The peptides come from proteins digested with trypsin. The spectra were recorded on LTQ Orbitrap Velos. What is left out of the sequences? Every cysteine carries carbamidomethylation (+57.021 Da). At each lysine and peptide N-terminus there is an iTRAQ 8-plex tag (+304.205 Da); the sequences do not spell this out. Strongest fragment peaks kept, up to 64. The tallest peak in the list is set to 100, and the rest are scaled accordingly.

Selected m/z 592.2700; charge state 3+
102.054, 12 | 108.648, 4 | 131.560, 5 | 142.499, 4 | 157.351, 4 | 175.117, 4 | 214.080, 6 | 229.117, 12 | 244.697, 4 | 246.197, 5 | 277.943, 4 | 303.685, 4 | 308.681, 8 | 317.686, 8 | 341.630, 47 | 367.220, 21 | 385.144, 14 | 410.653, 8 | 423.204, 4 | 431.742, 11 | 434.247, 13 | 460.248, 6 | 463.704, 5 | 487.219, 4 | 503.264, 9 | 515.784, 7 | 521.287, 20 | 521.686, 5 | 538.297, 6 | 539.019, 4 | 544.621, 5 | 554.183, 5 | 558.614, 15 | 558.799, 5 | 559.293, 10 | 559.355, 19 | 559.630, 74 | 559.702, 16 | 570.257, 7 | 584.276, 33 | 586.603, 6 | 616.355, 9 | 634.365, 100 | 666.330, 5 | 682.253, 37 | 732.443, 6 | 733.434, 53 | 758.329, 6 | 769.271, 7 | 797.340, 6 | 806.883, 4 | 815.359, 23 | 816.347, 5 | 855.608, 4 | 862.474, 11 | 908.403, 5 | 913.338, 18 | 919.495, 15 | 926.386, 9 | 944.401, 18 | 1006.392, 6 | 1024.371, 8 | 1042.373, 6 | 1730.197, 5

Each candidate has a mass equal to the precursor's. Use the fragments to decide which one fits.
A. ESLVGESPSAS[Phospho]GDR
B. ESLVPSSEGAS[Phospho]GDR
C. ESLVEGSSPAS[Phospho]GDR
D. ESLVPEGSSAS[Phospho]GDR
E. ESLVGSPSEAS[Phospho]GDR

Pick C, ESLVEGSSPAS[Phospho]GDR. Matched b and y ions by option: 9 for A, 7 for B, 13 for C, 7 for D and 7 for E.

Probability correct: 90%
Ions assigned: E immonium (102.054), y1 (175.117), int(VE) (229.117), y6++ (341.630), y7++ (385.144), b1 (434.247), y5-H3PO4 (487.219), b2 (521.287), y10++ (521.686), y6-H3PO4 (584.276), parent-NH3+++ (586.603), b3-H2O (616.355), b3 (634.365), y6 (682.253), b4 (733.434), y8-H3PO4 (758.329), y7 (769.271), y9-H3PO4 (815.359), b5 (862.474), y9 (913.338), b6 (919.495), y10-H3PO4 (944.401), y10-H2O (1024.371), y10 (1042.373)